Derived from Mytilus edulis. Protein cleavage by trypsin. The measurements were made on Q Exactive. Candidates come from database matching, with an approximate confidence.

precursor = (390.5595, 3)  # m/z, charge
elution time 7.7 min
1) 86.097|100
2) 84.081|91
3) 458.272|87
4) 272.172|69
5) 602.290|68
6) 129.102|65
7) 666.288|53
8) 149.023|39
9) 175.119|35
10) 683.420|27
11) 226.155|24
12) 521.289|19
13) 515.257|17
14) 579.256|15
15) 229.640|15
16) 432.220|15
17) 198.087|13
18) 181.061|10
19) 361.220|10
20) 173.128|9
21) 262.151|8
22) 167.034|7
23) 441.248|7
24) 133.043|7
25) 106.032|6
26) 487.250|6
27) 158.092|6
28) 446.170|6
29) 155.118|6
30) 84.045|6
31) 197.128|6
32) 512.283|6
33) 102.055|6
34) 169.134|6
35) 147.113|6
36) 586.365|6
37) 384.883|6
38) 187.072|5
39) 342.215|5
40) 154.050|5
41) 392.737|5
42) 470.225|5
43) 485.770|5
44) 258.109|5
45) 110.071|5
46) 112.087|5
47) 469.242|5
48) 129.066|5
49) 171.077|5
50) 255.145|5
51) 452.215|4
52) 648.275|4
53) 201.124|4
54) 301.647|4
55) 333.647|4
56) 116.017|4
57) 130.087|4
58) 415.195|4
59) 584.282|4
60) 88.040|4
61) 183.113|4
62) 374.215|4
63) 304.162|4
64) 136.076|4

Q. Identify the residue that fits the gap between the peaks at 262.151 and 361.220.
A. A gap of 99.069 fits valine (V), residue mass 99.068.

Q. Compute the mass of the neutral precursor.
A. Evaluating 3 × (m/z − 1.00728) gives 1168.657 Da.

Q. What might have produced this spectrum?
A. KAGETPKPVSR (0.99)

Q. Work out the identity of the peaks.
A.
- 175.119: y1
- 262.151: y2
- 361.220: y3
- 458.272: y4
- 229.640: y4(2+)
- 586.365: y5
- 683.420: y6
- 342.215: y6(2+)
- 392.737: y7(2+)
- 485.770: y9(2+)
- 521.289: y10(2+)
- 487.250: b5
- 158.092: y1-NH3
- 441.248: y4-NH3
- 512.283: y10-H2O(2+)
- 183.113: b2-NH3
- 469.242: b5-H2O
- 470.225: b5-NH3
- 384.883: precursor-NH3(3+)
- 258.109: int(AGE)
- 84.045: E-H2O immonium
- 84.081: K-NH3 immonium
- 102.055: E immonium
- 112.087: R-NH3 immonium

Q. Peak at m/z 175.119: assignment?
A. The signal at m/z 175.119 is annotated y1: the last residue (R), charge 1+.